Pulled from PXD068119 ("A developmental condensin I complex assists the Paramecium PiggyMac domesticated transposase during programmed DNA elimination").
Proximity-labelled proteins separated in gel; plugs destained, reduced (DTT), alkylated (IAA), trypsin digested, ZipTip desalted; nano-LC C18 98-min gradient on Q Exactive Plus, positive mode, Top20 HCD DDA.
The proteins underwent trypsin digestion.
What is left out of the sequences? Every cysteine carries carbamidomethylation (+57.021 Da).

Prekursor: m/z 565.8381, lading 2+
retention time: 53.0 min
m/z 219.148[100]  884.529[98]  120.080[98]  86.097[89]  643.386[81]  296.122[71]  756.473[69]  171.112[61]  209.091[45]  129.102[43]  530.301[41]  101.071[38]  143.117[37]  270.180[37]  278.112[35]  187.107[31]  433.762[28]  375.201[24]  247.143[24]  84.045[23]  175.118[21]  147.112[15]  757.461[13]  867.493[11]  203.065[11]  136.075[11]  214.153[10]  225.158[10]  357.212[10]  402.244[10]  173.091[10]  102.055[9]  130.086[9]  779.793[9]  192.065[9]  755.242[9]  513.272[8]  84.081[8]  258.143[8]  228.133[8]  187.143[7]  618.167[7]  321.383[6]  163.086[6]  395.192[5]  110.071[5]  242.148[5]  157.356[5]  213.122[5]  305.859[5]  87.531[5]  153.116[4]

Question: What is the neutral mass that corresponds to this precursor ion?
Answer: 1129.662 Da, i.e. (m/z − 1.00728) × 2.

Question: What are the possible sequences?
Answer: FVQIIQNIR - 0.99

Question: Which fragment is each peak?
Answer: y1 (175.118), y3 (402.244), y4 (530.301), y5 (643.386), y6 (756.473), y7 (884.529), b2 (247.143), b3 (375.201), y4-17 (513.272), y7-17 (867.493), a2 (219.148), int(QI-28) (214.153), int(VQ) (228.133), int(QI) (242.148), Imm-Q-17 (84.045), Imm-L/I (86.097), Imm-Q (101.071), Imm-F (120.080)

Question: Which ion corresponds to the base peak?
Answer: m/z 219.148 is assigned as a2, that is, the first 2 residues (FV), charge 1+, minus CO.

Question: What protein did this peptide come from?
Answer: Aminotransferase class V domain-containing protein (GSPATT00034177001, A0C1N3), residues 31 to 39.

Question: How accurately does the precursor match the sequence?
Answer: A theoretical m/z of 565.8377 puts the error at +0.8 ppm.